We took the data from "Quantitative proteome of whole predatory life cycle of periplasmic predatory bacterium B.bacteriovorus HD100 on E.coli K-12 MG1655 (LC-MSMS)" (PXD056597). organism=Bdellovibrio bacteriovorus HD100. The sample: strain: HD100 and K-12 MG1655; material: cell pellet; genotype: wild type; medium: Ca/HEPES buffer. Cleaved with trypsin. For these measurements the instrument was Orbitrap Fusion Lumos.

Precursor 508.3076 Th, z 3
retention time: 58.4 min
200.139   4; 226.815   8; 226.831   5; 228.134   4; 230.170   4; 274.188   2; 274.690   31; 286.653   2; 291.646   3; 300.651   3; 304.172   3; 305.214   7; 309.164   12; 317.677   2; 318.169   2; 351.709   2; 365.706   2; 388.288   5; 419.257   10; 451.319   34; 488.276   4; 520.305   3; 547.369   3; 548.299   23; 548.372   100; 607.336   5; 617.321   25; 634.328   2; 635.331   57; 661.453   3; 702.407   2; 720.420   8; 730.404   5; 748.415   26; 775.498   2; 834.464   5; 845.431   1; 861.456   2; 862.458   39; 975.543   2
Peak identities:
m/z 451.319: y1
m/z 548.372: y2
m/z 274.690: y2++
m/z 661.453: y3
m/z 775.498: y4
m/z 419.257: b1
m/z 548.299: b2
m/z 635.331: b3
m/z 748.415: b4
m/z 862.458: b5
m/z 975.543: b6
m/z 617.321: b3-H2O
m/z 730.404: b4-H2O
m/z 845.431: b5-NH3
m/z 520.305: a2
m/z 607.336: a3
m/z 720.420: a4
m/z 834.464: a5
m/z 200.139: int(IN-CO)
m/z 228.134: int(IN)
m/z 305.214: whole tag
Best hit: (tmtpro)-NESINLPK(tmtpro)
Probability: 0.99
Alternatives: none
PTMs: a TMTpro tag on the N-terminus and a TMTpro tag on K8; Chemical formula: C55[13C]14H117N13[15N]4O20; Precursor mass error: -0.1 ppm; Intensity explained: 86%; Bonds covered: 7 of 7; Organism: Bdellovibrio bacteriovorus; Measured neutral mass: 1521.901 Da